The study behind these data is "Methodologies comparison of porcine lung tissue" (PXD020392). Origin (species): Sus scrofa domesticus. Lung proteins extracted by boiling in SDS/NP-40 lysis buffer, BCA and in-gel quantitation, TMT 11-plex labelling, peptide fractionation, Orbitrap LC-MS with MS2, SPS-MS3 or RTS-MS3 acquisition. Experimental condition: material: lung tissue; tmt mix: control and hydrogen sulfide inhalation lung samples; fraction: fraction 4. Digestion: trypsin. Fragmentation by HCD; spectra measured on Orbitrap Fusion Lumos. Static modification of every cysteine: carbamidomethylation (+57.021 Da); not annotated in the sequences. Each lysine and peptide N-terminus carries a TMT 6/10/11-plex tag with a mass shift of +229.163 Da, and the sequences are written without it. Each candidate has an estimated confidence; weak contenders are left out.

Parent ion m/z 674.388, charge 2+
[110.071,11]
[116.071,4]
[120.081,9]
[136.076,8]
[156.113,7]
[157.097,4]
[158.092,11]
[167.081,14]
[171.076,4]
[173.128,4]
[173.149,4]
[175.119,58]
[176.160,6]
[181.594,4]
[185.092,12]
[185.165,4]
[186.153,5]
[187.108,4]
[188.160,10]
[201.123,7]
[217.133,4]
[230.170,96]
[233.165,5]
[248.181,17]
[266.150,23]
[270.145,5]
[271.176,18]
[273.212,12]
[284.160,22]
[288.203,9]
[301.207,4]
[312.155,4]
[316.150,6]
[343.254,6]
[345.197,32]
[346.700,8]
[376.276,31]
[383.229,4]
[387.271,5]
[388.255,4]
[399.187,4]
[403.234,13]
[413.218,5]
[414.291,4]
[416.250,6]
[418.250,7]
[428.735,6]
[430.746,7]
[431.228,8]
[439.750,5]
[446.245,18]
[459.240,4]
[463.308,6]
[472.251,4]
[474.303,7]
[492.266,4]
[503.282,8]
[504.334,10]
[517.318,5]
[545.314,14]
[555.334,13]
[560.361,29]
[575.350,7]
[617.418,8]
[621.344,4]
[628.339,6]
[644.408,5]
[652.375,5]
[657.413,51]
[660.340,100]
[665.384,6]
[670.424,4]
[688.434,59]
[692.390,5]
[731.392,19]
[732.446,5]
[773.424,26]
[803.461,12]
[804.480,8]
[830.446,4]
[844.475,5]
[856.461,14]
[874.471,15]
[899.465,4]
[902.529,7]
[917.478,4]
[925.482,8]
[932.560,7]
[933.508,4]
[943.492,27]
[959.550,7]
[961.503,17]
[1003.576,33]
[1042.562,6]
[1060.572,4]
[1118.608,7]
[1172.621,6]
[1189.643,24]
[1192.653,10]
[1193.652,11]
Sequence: DTVDLTSVLR
Reliability: firm, 99%
Modifications: only the fixed ones
Monoisotopic mass: 1346.7608 Da
Explained intensity: 52%
Stretches of unproven order: none
Fragment annotation: 158.092 = y1-NH3; 173.128 = internal TV-CO; 175.119 = y1; 187.108 = internal SV; 201.123 = internal TV; 230.170 = tag ion; 271.176 = y2-NH3; 288.203 = y2; 316.150 = internal TVD; 345.197 = b1; 387.271 = y3; 418.250 = a2; 446.245 = b2; 474.303 = y4; 517.318 = a3; 545.314 = b3; 575.350 = y5; 660.340 = b4; 665.384 = prec-H2O++; 670.424 = y6-H2O; 688.434 = y6; 773.424 = b5; 803.461 = y7; 856.461 = b6-H2O; 874.471 = b6; 902.529 = y8; 933.508 = a7; 943.492 = b7-H2O; 961.503 = b7; 1003.576 = y9; 1042.562 = b8-H2O; 1060.572 = b8
Probably co-isolated: WSIDLQK, 2+, precursor 674.41. Ions: 376.276 = y1; 503.282 = b2; 504.334 = y2; 617.418 = y3; 731.392 = b4; 732.446 = y4; 844.475 = b5; 932.560 = y6